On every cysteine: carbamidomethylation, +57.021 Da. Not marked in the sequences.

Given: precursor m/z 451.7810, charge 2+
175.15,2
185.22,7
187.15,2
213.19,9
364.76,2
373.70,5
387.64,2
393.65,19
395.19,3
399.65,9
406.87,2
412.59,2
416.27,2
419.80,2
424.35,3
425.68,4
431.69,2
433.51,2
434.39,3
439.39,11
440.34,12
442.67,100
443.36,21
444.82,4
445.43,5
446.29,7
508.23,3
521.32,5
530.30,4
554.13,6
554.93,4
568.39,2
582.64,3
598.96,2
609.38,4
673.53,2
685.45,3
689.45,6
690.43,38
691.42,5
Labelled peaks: 690.43 is y6+; 213.19 is b2+ +VL; 185.22 is a2+; 442.67 is prec-H2O++; 691.42 is y6+ iso1
Peptide candidates:
#1 VLTEVITK, 0.75
Observed mass: 901.547 Da

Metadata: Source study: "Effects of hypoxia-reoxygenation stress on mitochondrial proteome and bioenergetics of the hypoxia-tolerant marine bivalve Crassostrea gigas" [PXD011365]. The sample under study is from Magallana gigas. Experimental condition: material: gill mitochondria; extract: phosphoprotein-enriched mitochondrial proteins. For digestion, trypsin was used. Low-resolution MS/MS; allow 0.5 m/z on fragment masses.